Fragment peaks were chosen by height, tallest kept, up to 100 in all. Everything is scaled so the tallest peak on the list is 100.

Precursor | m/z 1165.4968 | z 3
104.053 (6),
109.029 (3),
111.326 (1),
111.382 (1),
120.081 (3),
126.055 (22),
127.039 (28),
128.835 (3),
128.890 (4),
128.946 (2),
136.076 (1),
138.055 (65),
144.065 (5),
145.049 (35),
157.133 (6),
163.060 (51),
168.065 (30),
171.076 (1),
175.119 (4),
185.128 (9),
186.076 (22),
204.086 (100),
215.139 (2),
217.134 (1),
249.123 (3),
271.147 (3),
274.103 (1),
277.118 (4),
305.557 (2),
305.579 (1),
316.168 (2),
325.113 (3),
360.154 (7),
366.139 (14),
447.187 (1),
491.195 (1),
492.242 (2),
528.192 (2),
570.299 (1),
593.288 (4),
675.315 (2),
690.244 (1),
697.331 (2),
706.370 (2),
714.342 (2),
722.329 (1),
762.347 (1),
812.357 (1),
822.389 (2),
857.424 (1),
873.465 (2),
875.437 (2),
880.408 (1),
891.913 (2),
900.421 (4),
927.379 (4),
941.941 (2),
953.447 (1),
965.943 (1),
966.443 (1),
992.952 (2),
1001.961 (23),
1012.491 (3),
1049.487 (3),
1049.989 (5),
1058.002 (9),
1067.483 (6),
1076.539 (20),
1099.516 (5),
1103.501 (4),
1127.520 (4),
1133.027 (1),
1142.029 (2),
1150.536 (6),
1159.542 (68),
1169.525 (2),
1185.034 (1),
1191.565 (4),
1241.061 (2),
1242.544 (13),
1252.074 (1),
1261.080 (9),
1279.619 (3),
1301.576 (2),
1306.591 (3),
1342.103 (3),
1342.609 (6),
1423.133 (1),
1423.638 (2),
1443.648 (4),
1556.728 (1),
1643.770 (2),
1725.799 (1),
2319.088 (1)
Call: ALMPFDSLHDDPC[+57.0215]LLTN[+1378.4757]R via the M+1 peak (confidence 90%)
PTMs: carbamidomethylation on C13 and an N-glycan of composition HexNAc2Hex6 on N17
Explained intensity: 59%
Cleavages seen: 10 of 17
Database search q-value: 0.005
Protein's organism: Mus musculus
Measured neutral mass: 3493.469 Da (M+1 peak)
Residues the ladder does not order: A1-L2, P4-D6, P12-L15, T16-N17
Peak labels: imm(M) = 104.053; imm(F) = 120.081; ox HexNAc fragment = 138.055; ox HexNAc fragment = 144.065; a2 = 157.133; ox HexNAc-2H2O = 168.065; y1 = 175.119; b2 = 185.128; ox HexNAc-H2O = 186.076; ox HexNAc = 204.086; int(LT) = 215.139; b3 = 316.168; int(PFD) = 360.154; ox HexHexNAc = 366.139; int(PFDS) = 447.187; int(MPFD) = 491.195; ox Hex2HexNAc = 528.192; b6 = 675.315; int(PFDSLH) = 697.331; b7 = 762.347; b8-H2O = 857.424; y7 = 873.465; b8 = 875.437; y15-NH3 2+ = 891.913; y15 2+ = 900.421; y16 2+ = 965.943; y16 2+ isotope = 966.443; b9 = 1012.491; Y0 2+ = 1058.002; a10 = 1099.516; b10 = 1127.520; Y1 2+ = 1159.542; b11 = 1242.544; Y2 2+ = 1261.080; Y3 2+ = 1342.103; Y3 2+ isotope = 1342.609; Y4 2+ = 1423.133; Y4 2+ isotope = 1423.638; b15 = 1725.799

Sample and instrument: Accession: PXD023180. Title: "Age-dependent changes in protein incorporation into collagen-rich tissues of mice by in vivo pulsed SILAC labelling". The sample derives from Mus musculus. Sample details: treatment: pulsed SILAC heavy lysine diet. The proteins underwent trypsin digestion. Fragmentation by HCD.